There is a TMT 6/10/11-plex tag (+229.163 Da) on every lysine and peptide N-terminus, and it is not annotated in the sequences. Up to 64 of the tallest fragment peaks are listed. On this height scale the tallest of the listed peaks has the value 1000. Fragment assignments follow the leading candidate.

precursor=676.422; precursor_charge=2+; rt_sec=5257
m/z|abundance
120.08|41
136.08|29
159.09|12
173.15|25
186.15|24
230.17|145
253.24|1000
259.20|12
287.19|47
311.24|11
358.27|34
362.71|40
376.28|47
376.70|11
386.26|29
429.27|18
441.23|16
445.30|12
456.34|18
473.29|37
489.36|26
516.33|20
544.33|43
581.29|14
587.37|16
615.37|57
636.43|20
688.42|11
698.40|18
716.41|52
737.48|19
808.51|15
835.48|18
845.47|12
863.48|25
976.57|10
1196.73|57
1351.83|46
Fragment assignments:
376.28	y1 +K
489.36	y2 +L
636.43	y3 +F
737.48	y4 +T
808.51	y5 +A
287.19	b1 +G
386.26	b2 +V
473.29	b3 +S
544.33	b4 +A
615.37	b5 +A
716.41	b6 +T
863.48	b7 +F
976.57	b8 +L
698.40	b6-H2O
845.47	b7-H2O
259.20	a1
358.27	a2
445.30	a3
516.33	a4
587.37	a5
688.42	a6
835.48	a7
1351.83	precursor
120.08	imm F
230.17	whole tag
What it could be:
1) GVSAATFLK: 99%
PTMs: only the fixed ones | Intensity explained: 39% | Backbone bonds with an ion: 8 of 8 | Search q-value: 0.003 | Peptide ends: one end was not made by the enzyme

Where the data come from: This sample is of Homo sapiens origin. Sample conditions: material: colon tissue (tumor and matched normal adjacent tissue); clinical group: colorectal cancer patient; extract: MHC class I immunoprecipitation (W6/32); tmt channels: normal adjacent tissue (126) and tumor (127N). The peptides result from digestion with trypsin. Recorded on Orbitrap Exploris 480.